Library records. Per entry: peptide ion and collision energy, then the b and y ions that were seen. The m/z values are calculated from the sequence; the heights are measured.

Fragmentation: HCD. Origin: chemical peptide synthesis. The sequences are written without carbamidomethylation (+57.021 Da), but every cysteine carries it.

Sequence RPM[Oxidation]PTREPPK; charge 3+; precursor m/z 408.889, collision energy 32
147.113	5	y1
201.102	13	b3^2
244.166	16	y2
254.161	19	b2
341.218	20	y3
378.203	13	b6^2
401.197	4	b3
412.735	3	y7^2
442.724	100	b7^2
491.250	50	b8^2
534.779	2	y9^2
539.777	3	b9^2
599.297	2	b5
824.462	6	y7

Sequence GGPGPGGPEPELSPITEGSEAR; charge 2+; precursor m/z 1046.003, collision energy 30
175.119	5	y1
212.103	6	b3
246.156	11	y2
269.124	11	b4
366.177	14	b5
375.199	2	y3
423.199	12	b6
480.220	17	b7
519.252	19	y5
577.273	1	b8
648.295	7	y6
693.349	7	y13^2
706.315	19	b9
749.342	14	y7
803.368	1	b10
806.397	2	y15^2
834.907	3	y16^2
862.427	2	y8
863.418	1	y17^2
911.945	39	y18^2
932.411	4	b11
940.455	4	y19^2
959.479	39	y9
988.982	66	y20^2
1017.492	5	y21^2
1045.495	6	b12
1046.511	100	y10
1132.527	5	b13
1159.595	12	y11
1288.638	3	y12
1342.664	2	b15
1385.691	52	y13
1514.733	2	y14
1572.754	1	b17
1611.786	19	y15
1668.807	7	y16
1725.829	3	y17
1822.882	2	y18
1879.903	2	y19

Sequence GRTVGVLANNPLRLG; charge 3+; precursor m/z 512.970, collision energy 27
158.092	1	b3^2
189.123	5	y2
214.130	1	b2
278.184	30	y5^2
285.672	5	b6^2
335.206	5	y6^2
342.214	14	b7^2
345.224	8	y3
377.732	11	b8^2
392.227	3	y7^2
414.246	3	b4
427.746	2	y8^2
434.754	4	b9^2
458.309	10	y4
471.267	8	b5
484.288	1	y9^2
491.775	16	b10^2
540.301	1	b11^2
555.361	100	y5
570.336	64	b6
669.404	28	y6
674.894	11	b13^2
683.420	49	b7
754.457	31	b8
783.447	26	y7
854.484	10	y8
868.500	20	b9
967.568	2	y9
982.543	7	b10

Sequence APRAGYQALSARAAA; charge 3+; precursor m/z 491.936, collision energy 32
161.092	1	y2
169.097	1	b2
273.653	1	y6^2
308.664	4	b6^2
325.198	2	b3
330.195	3	y7^2
372.693	21	b7^2
388.230	4	y4
396.235	1	b4
408.212	8	b8^2
453.257	5	b5
459.267	18	y5
464.754	1	b9^2
508.270	1	b10^2
546.299	100	y6
616.320	20	b6
621.839	2	b12^2
653.355	1	y13^2
657.357	2	b13^2
659.383	41	y7
692.876	2	b14^2
701.881	3	y14^2
730.421	29	y8
744.379	19	b7
815.416	28	b8
858.479	1	y9
928.500	1	b9

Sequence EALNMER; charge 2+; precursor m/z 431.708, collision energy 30
175.119	26	y1
201.087	14	b2
304.162	22	y2
331.668	3	y5^2
435.202	49	y3
549.245	100	y4
662.329	48	y5
733.366	9	y6

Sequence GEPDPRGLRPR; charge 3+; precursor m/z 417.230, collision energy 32
136.589	1	y2^2
175.119	3	y1
187.071	8	b2
271.182	1	y4^2
272.172	3	y2
299.693	2	y5^2
377.743	1	y6^2
426.270	100	y7^2
428.273	1	y3
483.783	1	y8^2
489.759	1	b9^2
532.310	9	y9^2
541.357	1	y4
596.831	1	y10^2
598.378	2	y5

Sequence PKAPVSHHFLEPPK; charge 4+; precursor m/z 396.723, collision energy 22
147.113	14	y1
171.113	12	y3^2
197.626	5	b4^2
226.155	10	b2
244.166	23	y2
247.160	6	b5^2
297.192	5	b3
334.515	13	b9^3
341.218	98	y3
364.526	7	y9^3
365.710	8	y6^2
372.210	16	b10^3
397.549	49	y10^3
415.224	77	b11^3
427.735	39	b8^2
429.900	6	y11^3
434.240	10	y7^2
447.575	38	b12^3
470.261	29	y4
496.277	17	y13^3
501.269	59	b9^2
502.769	26	y8^2
546.285	100	y9^2
557.811	39	b10^2
583.345	10	y5
595.819	5	y10^2
622.333	35	b11^2
644.346	9	y11^2
670.859	10	b12^2

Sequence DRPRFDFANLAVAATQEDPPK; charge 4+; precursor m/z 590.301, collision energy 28
147.113	9	y1
171.113	4	y3^2
244.166	13	y2
341.218	66	y3
394.196	4	b6^2
407.701	5	y7^2
411.544	4	b10^3
435.223	11	b11^3
456.245	6	y4
468.246	3	b12^3
491.925	4	b13^3
503.249	3	b8^2
549.286	4	b15^3
560.270	35	b9^2
585.288	12	y5
616.812	43	b10^2
652.331	100	b11^2
701.865	54	b12^2
713.346	14	y6
737.383	29	b13^2
772.902	30	b14^2
814.394	24	y7
885.431	16	y8
956.468	16	y9
1055.537	5	y10

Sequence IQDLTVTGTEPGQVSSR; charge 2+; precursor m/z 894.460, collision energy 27
175.119	3	y1
242.150	19	b2
262.151	4	y2
349.183	15	y3
357.177	43	b3
448.251	10	y4
470.261	9	b4
571.309	9	b5
670.377	9	b6
730.384	75	y7
771.425	6	b7
837.918	3	y16^2
859.427	18	y8
960.474	19	y9
1017.496	63	y10
1058.536	4	b10
1118.544	100	y11
1217.612	35	y12
1318.660	38	y13
1431.744	4	y14
1546.771	18	y15

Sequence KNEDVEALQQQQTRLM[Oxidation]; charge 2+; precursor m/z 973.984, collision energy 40
166.053	34	y1
243.145	79	b2
279.137	15	y2
372.188	86	b3
435.238	21	y3
487.215	100	b4
536.286	24	y4
586.283	30	b5
642.315	12	b11^2
664.345	20	y5
715.326	25	b6
786.363	27	b7
792.403	25	y6
899.447	26	b8
920.462	33	y7
1027.505	20	b9
1048.520	30	y8
1161.604	21	y9
1232.642	20	y10

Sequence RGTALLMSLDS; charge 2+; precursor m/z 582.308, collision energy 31
106.050	10	y1
221.077	44	y2
250.153	1	b5^2
306.695	7	b6^2
334.161	4	y3
372.215	7	b7^2
386.215	5	b4
415.731	11	b8^2
421.193	4	y4
499.299	43	b5
552.233	2	y5
612.383	100	b6
665.317	1	y6
743.423	76	b7
830.455	59	b8
943.539	37	b9
1058.566	10	b10

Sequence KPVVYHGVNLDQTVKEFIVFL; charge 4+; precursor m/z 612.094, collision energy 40
132.102	67	y1
226.155	7	b2
279.170	100	y2
325.223	12	b3
362.711	9	b6^2
391.221	26	b7^2
424.292	13	b4
440.756	9	b8^2
497.777	27	b9^2
554.319	12	b10^2
587.355	14	b5
603.328	17	b16^3
611.833	30	b11^2
620.340	5	y16^3
652.351	4	b17^3
675.862	25	b12^2
724.414	15	b6
726.386	27	b13^2
773.091	3	y20^3
775.920	12	b14^2
781.436	6	b7
783.432	2	y13^2
880.504	8	b8
904.489	12	b16^2
978.023	11	b17^2
994.547	5	b9
1107.631	5	b10
1222.658	9	b11

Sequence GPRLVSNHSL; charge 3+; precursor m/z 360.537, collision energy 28
110.071	44	H immonium
132.102	8	y1
155.081	4	b2
156.095	10	b3^2
212.637	4	b4^2
219.134	9	y2
262.171	4	b5^2
279.138	5	y5^2
305.687	2	b6^2
311.183	66	b3
356.193	51	y3
424.267	87	b4
431.238	6	b8^2
463.264	10	y8^2
470.236	18	y4
474.754	6	b9^2
511.791	6	y9^2
523.335	19	b5
557.268	100	y5
610.367	1	b6
656.336	8	y6
724.410	14	b7